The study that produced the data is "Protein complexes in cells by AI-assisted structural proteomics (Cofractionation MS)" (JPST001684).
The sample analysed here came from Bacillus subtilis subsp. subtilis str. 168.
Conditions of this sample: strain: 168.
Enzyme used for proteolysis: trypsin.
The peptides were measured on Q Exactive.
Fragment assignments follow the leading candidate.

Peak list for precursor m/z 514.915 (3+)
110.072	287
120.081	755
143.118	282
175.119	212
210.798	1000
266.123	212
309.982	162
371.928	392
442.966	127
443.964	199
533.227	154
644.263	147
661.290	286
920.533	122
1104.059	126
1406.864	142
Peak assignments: 175.12 (y(1) +R); 533.23 (y(4) +DNE); 661.29 (y(5) +Q); 644.26 (y(5)-NH3); 110.07 (imm. H); 120.08 (imm. F)
Likeliest peptide: EVHQAFGLQDNER
ID confidence: 90%
Close rivals: none
Molecular formula: C65H99N21O23
Calculated mass: 1541.7223 Da
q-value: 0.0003
Precursor neutral mass: 1541.723 Da
Stretches of unproven order: E1-L8, D10-E12